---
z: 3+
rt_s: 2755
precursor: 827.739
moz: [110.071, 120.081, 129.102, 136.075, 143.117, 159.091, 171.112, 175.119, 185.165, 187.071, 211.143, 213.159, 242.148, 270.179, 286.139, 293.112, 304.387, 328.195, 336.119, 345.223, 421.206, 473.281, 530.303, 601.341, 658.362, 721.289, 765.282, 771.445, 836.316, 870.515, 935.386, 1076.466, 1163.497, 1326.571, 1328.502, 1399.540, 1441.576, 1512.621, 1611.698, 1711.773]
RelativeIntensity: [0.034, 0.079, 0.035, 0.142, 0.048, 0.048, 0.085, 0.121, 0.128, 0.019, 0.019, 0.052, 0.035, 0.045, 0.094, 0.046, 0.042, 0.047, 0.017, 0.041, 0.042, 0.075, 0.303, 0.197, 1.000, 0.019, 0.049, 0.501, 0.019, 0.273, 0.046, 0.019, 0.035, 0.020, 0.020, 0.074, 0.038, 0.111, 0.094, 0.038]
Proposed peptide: IGDYEVFDHSYDAVVIGAGGAGLR (prob. 0.99)
Mods: none | Cleavages seen: 15 of 23 | Residues the ladder does not order: I1-G2, Y4-H9, G20-A21, G22-L23
Assigned peaks: Imm-H (110.07), Imm-F (120.08), Imm-Y (136.08), a2 (143.12), b2 (171.11), y1 (175.12), int. VI-CO (185.17), int. DA (187.07), int. VI (213.16), int. IGA (242.15), int. AVV (270.18), b3 (286.14), int. YE (293.11), y3-NH3 (328.20), int. GDY (336.12), y3 (345.22), y5 (473.28), y6 (530.30), y7 (601.34), y8 (658.36), y9 (771.45), y10 (870.52), b9 (1076.47), b10 (1163.50), b11 (1326.57), b12 (1441.58), b13 (1512.62), b14 (1611.70)

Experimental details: The sample under study is from Prorocentrum donghaiense. Conditions of this sample: material: cells (field phytoplankton); setting: coastal sea, dinoflagellate bloom area; extract: tryptic peptides, high-pH reversed-phase fraction. Digestion of the proteins employed trypsin. The mass spectrometer used was Q Exactive HF, with HCD as the fragmentation method.